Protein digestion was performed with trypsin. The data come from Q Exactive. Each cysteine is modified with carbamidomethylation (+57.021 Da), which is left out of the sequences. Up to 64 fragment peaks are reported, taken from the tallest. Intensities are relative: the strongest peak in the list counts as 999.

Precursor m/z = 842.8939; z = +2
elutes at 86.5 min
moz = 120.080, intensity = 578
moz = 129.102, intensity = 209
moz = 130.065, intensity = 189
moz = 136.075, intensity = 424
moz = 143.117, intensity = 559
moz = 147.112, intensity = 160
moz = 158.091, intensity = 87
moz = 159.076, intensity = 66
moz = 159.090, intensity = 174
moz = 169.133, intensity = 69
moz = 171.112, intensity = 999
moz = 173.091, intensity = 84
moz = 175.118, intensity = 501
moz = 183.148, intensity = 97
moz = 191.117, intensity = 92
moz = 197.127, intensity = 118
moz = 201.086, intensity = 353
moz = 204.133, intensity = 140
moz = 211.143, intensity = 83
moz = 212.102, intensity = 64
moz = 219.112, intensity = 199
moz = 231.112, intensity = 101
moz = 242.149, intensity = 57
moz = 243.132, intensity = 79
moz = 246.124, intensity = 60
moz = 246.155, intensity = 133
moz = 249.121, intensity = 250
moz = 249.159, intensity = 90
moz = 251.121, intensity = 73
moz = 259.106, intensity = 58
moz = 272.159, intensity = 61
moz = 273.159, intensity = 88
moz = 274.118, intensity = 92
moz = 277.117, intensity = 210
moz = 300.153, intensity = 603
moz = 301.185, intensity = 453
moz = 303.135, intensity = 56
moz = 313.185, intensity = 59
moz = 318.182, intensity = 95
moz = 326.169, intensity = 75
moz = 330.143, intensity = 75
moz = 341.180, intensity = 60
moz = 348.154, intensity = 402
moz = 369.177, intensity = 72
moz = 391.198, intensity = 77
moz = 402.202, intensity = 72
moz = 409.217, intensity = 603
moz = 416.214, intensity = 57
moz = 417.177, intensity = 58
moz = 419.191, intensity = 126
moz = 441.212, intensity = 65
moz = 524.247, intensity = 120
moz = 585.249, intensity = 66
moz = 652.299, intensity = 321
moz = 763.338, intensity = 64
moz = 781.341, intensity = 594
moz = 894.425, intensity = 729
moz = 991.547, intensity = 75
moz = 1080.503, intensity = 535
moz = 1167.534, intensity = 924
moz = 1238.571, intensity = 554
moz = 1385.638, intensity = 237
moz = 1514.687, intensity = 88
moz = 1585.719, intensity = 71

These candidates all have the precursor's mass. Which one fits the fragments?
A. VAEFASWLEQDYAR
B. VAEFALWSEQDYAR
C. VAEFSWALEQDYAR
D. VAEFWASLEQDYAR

Selected: A, VAEFASWLEQDYAR. b and y ions matched: 15 for A, 13 for B, 13 for C and 13 for D.

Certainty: 90%
Peak assignments: [(175.12, "y1"), (246.16, "y2"), (409.22, "y3"), (524.25, "y4"), (652.30, "y5"), (781.34, "y6"), (894.43, "y7"), (1080.50, "y8"), (1167.53, "y9"), (1238.57, "y10"), (1385.64, "y11"), (1514.69, "y12"), (1585.72, "y13"), (171.11, "b2"), (300.15, "b3"), (158.09, "y1-NH3"), (763.34, "y6-H2O"), (143.12, "a2"), (272.16, "a3"), (159.08, "internal AS"), (173.09, "internal AE-CO"), (191.12, "internal FA-CO"), (201.09, "internal AE"), (219.11, "internal FA"), (243.13, "internal LE"), (249.12, "internal EF-CO"), (259.11, "internal EF-H2O"), (274.12, "internal SW"), (277.12, "internal EF"), (330.14, "internal AEF-H2O"), (348.15, "internal AEF"), (419.19, "internal AEFA"), (120.08, "F immonium"), (136.08, "Y immonium"), (159.09, "W immonium")]